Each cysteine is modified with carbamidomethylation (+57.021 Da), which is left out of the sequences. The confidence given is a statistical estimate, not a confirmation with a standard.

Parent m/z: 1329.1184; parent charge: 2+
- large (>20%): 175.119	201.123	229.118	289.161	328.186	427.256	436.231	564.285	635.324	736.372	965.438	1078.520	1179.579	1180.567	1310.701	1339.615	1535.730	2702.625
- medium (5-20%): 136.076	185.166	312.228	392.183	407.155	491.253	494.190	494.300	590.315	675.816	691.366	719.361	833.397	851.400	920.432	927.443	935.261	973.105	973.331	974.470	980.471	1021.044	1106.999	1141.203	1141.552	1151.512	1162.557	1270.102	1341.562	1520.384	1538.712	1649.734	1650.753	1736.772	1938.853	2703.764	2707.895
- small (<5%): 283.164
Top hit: DLVVYENSSN(+0.98)PVCTLNDTAQFNR
ID confidence: good, 95%
Modifications: deamidation on N10; Formula: C112H173N31O42S; Calculated mass: 2656.2075 Da; Precursor mass error: +5.5 ppm; Bond coverage: 20 of 22; Protein match: NF-kappa-B-repressing factor (NKRF, O15226); Protein's organism: Homo sapiens
Identified fragments: imm(Y) at 136.076; y1 at 175.119; a2 at 201.123; b2 at 229.118; y2 at 289.161; LVV internal at 312.228; b3 at 328.186; VYE internal at 392.183; YEN internal at 407.155; b4 at 427.256; y3 at 436.231; VVYE internal at 491.253; YENS internal at 494.190; y4 at 564.285; b5 at 590.315; y5 at 635.324; a6 at 691.366; b6 at 719.361; y6 at 736.372; b7 at 833.397; y7 at 851.400; b8 at 920.432; y8 at 965.438; y9 at 1078.520; y19-18^2 at 1106.999; y10-17 at 1162.557; y10 at 1179.579; y11 at 1339.615; y13 at 1535.730; y14 at 1650.753; y17 at 1938.853

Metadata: Derived from Homo sapiens. Recorded for this sample: material: cell line; strain: A2780. Proteolysis was carried out with trypsin. How were the ions fragmented? By HCD.